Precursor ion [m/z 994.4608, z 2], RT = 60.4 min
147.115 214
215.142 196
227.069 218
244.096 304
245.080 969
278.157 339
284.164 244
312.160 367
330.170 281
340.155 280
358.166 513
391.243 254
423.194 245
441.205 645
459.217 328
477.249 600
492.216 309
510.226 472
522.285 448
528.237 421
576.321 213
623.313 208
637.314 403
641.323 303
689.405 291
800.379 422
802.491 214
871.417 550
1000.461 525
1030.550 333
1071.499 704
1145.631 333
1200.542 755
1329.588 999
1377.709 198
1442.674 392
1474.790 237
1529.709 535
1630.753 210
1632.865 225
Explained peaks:
* 147.12 = y1
* 278.16 = y2
* 391.24 = y3
* 522.29 = y4
* 637.31 = y5
* 800.38 = y6
* 871.42 = y7
* 1000.46 = y8
* 1071.50 = y9
* 1200.54 = y10
* 1329.59 = y11
* 1442.67 = y12
* 1529.71 = y13
* 1630.75 = y14
* 245.08 = b2
* 358.17 = b3
* 459.22 = b4
* 492.22 = y8-NH3++
* 227.07 = b2-H2O
* 340.16 = b3-H2O
* 441.21 = b4-H2O
* 528.24 = b5-H2O
* 641.32 = b6-H2O
* 330.17 = a3
* 215.14 = int. LT
Assignment: EDLTSLEEAEAYDMLMK (prob. 99%)
Molecular formula: C84H134N18O33S2
Precursor mass error: +13.5 ppm
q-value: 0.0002
Precursor neutral mass: 1986.907 Da
Likely interfering peptide: DAGLSASEIDEVILVGGSTR/2 at m/z 995.02, with b3 244.10, y5 477.25, y6 576.32, y7 689.41, y8 802.49, y11 1145.63, y14 1474.79, y16 1632.87

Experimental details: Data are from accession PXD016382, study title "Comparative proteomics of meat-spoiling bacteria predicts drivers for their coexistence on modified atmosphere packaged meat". Conditions of this sample: material: bacterial cells; medium: meat simulation medium; time: exponential growth phase. Digestion was done with trypsin. The instrument in this experiment was Q Exactive HF-X; ions were fragmented by HCD.